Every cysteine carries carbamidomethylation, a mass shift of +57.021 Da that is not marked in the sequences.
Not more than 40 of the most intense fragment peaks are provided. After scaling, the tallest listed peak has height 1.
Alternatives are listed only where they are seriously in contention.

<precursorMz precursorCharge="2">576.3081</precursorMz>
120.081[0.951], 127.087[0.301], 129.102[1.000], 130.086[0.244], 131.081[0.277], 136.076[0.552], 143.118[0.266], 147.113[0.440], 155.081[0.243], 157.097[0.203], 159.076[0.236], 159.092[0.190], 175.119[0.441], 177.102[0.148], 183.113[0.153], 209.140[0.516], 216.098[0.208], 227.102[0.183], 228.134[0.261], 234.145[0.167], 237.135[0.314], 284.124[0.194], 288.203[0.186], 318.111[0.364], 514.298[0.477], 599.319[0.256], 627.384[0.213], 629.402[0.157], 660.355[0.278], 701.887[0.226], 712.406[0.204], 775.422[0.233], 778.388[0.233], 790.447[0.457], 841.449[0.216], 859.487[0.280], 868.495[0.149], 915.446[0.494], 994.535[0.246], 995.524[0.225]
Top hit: GVGPEIFFASK (confidence 0.99)
Mass error: -0.5 ppm; Matched intensity: 33%; Cleavages seen: 6 of 10; Observed mass: 1150.602 Da; Specificity: one end was not made by the enzyme; Residues whose order the peaks leave open: G1-V2, G3-P4, F7-A9
Identified fragments: y1 (147.113), y2 (234.145), y5 (599.319), y6 (712.406), y7 (841.449), y9 (995.524), b2 (157.097), y1-NH3 (130.086), a2 (129.102), GPE internal (284.124), imm. F (120.081)

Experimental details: Conditions of this sample: organism: Metallosphaera javensis; material: whole cells; treatment: none (host monoculture). Digestion was done with trypsin. Acquisition details: instrument Orbitrap Exploris 480, fragmentation HCD.